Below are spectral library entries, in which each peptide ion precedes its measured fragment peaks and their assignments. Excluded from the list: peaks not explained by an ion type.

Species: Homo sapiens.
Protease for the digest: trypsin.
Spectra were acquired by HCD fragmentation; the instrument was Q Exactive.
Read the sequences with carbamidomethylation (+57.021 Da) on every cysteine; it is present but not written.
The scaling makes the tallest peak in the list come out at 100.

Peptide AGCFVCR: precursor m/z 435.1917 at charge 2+
129.066 9 b2
133.043 41 immonium C(cam)
158.093 3 y1-NH3
175.119 19 y1
190.065 4 GC-CO internal
218.060 9 GC internal
219.150 4 FV-CO internal
247.144 2 FV internal
260.107 3 VC internal
261.102 6 a3
280.112 18 CF-CO internal
289.097 17 b3
291.148 1 y4²⁺
308.107 6 CF internal
318.123 19 y2-NH3
335.150 33 y2
365.128 3 GCF internal
371.163 5 y5²⁺
407.174 4 CFV internal
417.193 4 y3-NH3
564.261 4 y4-NH3
581.287 100 y4
724.292 3 y5-NH3
741.317 22 y5
798.338 25 y6
Match probability: 99%

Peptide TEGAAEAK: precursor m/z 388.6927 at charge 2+
129.066 4 GA internal
129.103 14 y1-H2O
130.087 6 y1-NH3
143.082 2 AA internal
147.113 14 y1
159.077 6 EG-CO internal
169.061 2 EG-H2O internal
173.092 2 AE-CO internal
187.071 4 EG internal
200.103 15 GAA internal
200.139 5 y2-H2O
201.087 15 AE internal
201.124 2 y2-NH3
203.103 96 a2
213.087 4 b2-H2O
218.150 47 y2
231.098 25 b2
240.099 2 EGA-H2O internal
258.109 4 EGA internal
270.109 3 b3-H2O
272.124 10 AAE internal
288.119 5 b3
329.145 14 EGAA internal
329.183 15 y3-H2O
347.192 12 y3
379.688 2 parent-H2O²⁺
418.230 18 y4
489.268 9 y5
528.281 2 y6-H2O
541.225 1 b6-H2O
546.289 100 y6
657.321 9 y7-H2O
675.331 17 y7
Match probability: 99%